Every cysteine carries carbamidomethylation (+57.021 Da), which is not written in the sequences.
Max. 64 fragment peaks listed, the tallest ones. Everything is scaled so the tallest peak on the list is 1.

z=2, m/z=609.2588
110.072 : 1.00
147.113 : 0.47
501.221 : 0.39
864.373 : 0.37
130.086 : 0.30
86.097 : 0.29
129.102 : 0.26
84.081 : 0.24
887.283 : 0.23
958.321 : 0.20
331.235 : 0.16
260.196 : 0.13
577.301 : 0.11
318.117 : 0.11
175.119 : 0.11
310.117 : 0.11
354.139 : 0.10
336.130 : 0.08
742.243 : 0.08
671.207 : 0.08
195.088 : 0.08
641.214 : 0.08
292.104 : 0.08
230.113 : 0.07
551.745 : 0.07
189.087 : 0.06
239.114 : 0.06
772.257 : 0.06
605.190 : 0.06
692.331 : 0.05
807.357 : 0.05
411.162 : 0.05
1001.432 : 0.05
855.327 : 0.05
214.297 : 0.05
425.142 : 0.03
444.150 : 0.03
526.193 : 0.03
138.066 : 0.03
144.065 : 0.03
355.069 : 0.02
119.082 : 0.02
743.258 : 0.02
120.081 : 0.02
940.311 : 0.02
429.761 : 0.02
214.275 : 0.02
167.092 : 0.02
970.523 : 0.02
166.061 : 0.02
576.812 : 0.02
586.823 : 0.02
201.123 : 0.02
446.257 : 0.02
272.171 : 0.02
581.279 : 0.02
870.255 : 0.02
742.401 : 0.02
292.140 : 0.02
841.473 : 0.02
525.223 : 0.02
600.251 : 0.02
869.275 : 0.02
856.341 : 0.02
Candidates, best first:
1. DTHGDDMDALK [99%]
Monoisotopic mass: 1216.5030 Da
Mass error: +0.0 ppm
Cleavages seen: 10 of 10
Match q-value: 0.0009
Taxon: Dreissena polymorpha
Precursor neutral mass: 1216.503 Da
Ion assignments: 147.113 is y1+ | 260.196 is y2+ | 331.235 is y3+ | 446.257 is y4+ | 577.301 is y5+ | 692.331 is y6+ | 807.357 is y7+ | 864.373 is y8+ | 1001.432 is y9+ | 501.221 is y9++ | 551.745 is y10++ | 354.139 is b3+ | 411.162 is b4+ | 526.193 is b5+ | 641.214 is b6+ | 772.257 is b7+ | 887.283 is b8+ | 444.150 is b8++ | 958.321 is b9+ | 129.102 is y1-H2O+ | 130.086 is y1-NH3+ | 336.130 is b3-H2O+ | 869.275 is b8-H2O+ | 940.311 is b9-H2O+ | 189.087 is a2+ | 600.251 is parent-H2O++ | 167.092 is internal-HG-CO | 195.088 is internal-HG | 239.114 is internal-TH | 310.117 is internal-HGD | 425.142 is internal-HGDD | 84.081 is immonium K-NH3 | 86.097 is immonium L/I | 110.072 is immonium H

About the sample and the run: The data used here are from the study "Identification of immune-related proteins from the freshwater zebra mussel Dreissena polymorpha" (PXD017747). The specimen is from Dreissena polymorpha. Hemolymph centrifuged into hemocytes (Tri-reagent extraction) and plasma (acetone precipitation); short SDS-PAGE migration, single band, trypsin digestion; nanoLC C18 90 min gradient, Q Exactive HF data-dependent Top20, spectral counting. The proteins underwent trypsin digestion. Instrument: Q Exactive HF.